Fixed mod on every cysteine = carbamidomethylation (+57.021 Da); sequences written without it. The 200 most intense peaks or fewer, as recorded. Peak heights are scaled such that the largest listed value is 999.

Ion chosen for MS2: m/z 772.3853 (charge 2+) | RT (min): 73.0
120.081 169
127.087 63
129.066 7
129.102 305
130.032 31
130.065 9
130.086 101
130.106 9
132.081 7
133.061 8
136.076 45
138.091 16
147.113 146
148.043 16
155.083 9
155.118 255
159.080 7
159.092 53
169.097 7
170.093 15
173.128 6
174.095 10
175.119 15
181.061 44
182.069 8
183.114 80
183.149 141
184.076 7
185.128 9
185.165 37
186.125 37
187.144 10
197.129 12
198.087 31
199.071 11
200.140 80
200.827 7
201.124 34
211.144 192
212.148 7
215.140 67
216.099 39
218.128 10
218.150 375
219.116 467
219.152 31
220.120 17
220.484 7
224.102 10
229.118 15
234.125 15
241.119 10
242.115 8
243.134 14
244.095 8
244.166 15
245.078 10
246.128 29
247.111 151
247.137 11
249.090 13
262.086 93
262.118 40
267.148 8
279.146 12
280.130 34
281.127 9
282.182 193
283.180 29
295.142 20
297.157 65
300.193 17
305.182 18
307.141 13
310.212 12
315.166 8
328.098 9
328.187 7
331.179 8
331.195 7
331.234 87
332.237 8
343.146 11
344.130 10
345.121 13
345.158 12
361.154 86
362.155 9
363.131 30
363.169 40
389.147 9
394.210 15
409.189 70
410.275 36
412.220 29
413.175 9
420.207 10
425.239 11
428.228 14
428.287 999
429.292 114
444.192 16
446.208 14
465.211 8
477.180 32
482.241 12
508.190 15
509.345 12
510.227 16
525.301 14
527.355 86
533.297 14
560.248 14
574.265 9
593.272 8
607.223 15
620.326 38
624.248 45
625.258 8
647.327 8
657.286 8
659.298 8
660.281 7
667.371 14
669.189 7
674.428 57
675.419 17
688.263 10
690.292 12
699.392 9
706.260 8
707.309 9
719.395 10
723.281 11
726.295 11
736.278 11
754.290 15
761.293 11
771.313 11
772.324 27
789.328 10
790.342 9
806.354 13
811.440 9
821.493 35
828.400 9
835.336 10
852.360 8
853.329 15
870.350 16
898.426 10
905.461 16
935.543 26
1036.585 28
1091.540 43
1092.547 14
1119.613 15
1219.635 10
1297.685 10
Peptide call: M[Oxidation]VNM[Oxidation]TNFFVPLAK
Conf.: confident
Formula: C70H110N16O19S2
Error: -0.9 ppm
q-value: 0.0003
Protein: Uncharacterized protein (TDE_0843, Q73PF6)
Species: Treponema denticola
Order not shown by the fragments: M1-V2
Fragment annotation: 120.081: imm. F, 129.102: y1-H2O, 130.086: y1-NH3, 147.113: y1, 183.114: b2-CH4SO, 183.149: int(PL-CO), 185.128: int(LA), 197.129: int(VP), 198.087: int(TN-H2O), 200.140: y2-H2O, 201.124: y2-NH3, 211.144: int(PL), 212.148: int(PL) isotope, 216.099: int(TN), 218.150: y2, 219.116: a2, 219.152: y2 isotope, 220.120: a2 isotope, 234.125: int(NF-CO), 247.111: b2, 249.090: int(M[Oxidation]T), 262.086: int(NM[Oxidation]), 262.118: int(NF), 267.148: int(FF-CO), 282.182: int(PLA), 295.142: int(FF), 297.157: b3-CH4SO, 310.212: int(VPL), 331.234: y3, 332.237: y3 isotope, 343.146: b3-H2O, 344.130: b3-NH3, 345.121: int(NM[Oxidation]T-H2O), 345.158: int(TNF-H2O), 361.154: b3, 362.155: b3 isotope, 363.131: int(NM[Oxidation]T), 363.169: int(TNF), 394.210: int(FFV), 409.189: int(NFF), 410.275: y4-H2O, 428.287: y4, 429.292: y4 isotope, 444.192: b4-CH4SO, 477.180: int(NM[Oxidation]TN), 508.190: b4, 527.355: y5, 674.428: y6, 706.260: b6-NH3, 723.281: b6, 806.354: b7-CH4SO, 821.493: y7, 853.329: b7-NH3, 870.350: b7, 935.543: y8, 1036.585: y9

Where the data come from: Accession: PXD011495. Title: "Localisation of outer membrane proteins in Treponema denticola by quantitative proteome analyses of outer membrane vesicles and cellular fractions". Origin (species): Treponema denticola ATCC 35405. Label-free proteomics of Treponema denticola outer membrane vesicles and cellular fractions to localise outer membrane proteins and lipoproteins. Whole cell samples are compared with other fractions across replicates. The sample: strain: ATCC 35405. Digestion of the proteins employed trypsin. Spectra were recorded on Q Exactive using HCD fragmentation.